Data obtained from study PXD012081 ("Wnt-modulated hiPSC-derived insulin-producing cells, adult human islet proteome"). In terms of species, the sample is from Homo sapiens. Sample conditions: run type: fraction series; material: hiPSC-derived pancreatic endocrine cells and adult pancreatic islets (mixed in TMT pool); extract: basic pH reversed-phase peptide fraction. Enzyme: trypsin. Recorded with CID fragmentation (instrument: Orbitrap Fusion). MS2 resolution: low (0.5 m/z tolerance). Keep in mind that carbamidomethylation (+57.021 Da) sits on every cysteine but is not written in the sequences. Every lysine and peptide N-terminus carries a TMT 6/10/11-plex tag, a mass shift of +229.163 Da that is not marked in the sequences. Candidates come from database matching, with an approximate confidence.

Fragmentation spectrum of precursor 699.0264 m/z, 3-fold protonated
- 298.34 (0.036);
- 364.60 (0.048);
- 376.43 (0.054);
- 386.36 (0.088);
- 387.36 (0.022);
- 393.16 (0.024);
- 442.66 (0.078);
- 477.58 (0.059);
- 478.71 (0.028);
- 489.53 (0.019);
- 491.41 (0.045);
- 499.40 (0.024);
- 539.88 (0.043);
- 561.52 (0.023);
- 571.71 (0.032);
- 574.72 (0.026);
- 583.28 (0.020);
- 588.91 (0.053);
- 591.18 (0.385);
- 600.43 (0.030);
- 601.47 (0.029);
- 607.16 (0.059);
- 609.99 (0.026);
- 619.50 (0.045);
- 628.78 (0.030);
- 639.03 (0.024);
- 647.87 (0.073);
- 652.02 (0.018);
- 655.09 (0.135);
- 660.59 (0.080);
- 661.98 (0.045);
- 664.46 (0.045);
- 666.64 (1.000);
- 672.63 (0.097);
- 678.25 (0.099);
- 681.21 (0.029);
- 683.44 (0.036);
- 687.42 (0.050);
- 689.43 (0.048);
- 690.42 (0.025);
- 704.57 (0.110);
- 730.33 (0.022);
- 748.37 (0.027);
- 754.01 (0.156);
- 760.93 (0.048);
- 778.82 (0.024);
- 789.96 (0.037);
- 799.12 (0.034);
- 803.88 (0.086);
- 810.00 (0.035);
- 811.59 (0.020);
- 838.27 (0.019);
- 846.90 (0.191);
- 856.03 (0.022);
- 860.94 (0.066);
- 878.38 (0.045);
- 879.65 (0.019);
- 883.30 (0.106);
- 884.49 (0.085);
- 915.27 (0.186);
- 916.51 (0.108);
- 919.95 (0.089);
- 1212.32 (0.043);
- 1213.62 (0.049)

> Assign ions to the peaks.
386.36 = y4, 883.30 = y8, 477.58 = y9++, 591.18 = y11++, 683.44 = y13++, 730.33 = b4, 915.27 = b6, 1212.32 = b9, 655.09 = y12++ or b10++, 803.88 = y15-NH3++ or y15-H2O++, 846.90 = b13-H2O++ or b13-NH3++, 387.36 = y4 M+1

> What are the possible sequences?
EIEEGQPEAPWTLPGGR
P(correct): 0.99

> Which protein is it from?
Protein scribble homolog (SCRIB, Q14160), residues 583 to 599.

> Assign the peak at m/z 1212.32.
The peak at m/z 1212.32 is assigned to b9, which represents the first 9 residues (EIEEGQPEA), charge 1+.

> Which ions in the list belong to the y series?
y4, y8, y9, y11 and y13.

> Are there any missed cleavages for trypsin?
No site was missed.